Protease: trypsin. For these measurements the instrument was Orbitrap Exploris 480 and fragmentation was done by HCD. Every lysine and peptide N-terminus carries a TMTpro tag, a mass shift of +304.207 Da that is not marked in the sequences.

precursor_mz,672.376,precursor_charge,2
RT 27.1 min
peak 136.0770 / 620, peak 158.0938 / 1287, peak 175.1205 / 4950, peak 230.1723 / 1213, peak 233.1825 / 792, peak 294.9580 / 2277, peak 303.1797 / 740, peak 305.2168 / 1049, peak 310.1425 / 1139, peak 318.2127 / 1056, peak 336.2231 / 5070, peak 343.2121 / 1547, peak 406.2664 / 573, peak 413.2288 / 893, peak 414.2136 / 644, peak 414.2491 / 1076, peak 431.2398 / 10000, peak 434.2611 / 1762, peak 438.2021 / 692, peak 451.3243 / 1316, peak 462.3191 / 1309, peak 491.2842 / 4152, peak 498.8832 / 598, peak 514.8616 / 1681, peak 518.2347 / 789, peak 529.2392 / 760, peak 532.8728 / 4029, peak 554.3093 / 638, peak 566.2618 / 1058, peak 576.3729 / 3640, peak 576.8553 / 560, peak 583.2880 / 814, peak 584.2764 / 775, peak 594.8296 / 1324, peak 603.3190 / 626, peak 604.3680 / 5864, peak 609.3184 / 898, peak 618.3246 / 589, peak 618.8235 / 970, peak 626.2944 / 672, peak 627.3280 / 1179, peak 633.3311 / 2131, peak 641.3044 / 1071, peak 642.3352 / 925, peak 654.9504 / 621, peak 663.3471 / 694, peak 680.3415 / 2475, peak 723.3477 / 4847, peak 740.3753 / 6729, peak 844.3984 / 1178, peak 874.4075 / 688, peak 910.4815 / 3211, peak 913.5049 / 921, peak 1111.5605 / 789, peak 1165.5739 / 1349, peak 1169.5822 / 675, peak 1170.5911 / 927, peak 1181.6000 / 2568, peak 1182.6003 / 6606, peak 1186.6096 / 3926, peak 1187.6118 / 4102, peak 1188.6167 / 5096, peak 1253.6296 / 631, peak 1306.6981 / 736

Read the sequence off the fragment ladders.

Since the precursor at m/z 672.376 has charge 2+, its neutral mass is 1342.737 Da.

The y ladder begins at 19.018 (water plus a proton) and is read from the C-terminus:
y1 175.1205: +156.1027 = R
y2 303.1797: +128.0592 = Q
y3 431.2398: +128.0601 = Q
y 740.3753: +309.1355 = a stretch of undetermined residues
y 910.4815: +170.1062 = a gap that fits A + V, or G + L/I (order open)
Taking the last y ion from MH+ leaves 433.26 = E with the terminal +304.21

In the b series, reading runs from the N-terminus and begins at a proton (1.007):
b1 434.2611: +433.2538 = E with the terminal +304.21
b2 491.2842: +57.0231 = G
b3 604.3680: +113.0838 = L/I
b 913.5049: +309.1369 = a stretch of undetermined residues
Last b ion to MH+ minus water: 412.23 = a stretch of undetermined residues

Putting the steps together: EGL<309.1369>QQR. This is not a full sequence. L = Leu or Ile.

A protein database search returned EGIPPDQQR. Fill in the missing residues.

PPD accounts for the 309.1369 gap (calc. 309.132).
The peptide's calculated mass is 1342.717 Da.

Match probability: 90%
Peak identities: 175.1205 -> y(1), 303.1797 -> y(2), 431.2398 -> y(3), 740.3753 -> y(6), 910.4815 -> y(8), 434.2611 -> b(1), 491.2842 -> b(2), 604.3680 -> b(3), 913.5049 -> b(6), 158.0938 -> y(1)-NH3, 413.2288 -> y(3)-H2O, 414.2136 -> y(3)-NH3, 529.2392 -> y(4)-NH3, 626.2944 -> y(5)-NH3, 723.3477 -> y(6)-NH3, 406.2664 -> a(1), 576.3729 -> a(3), 310.1425 -> int(PPD), 438.2021 -> int(PPDQ), 566.2618 -> int(PPDQQ), 305.2168 -> tag ion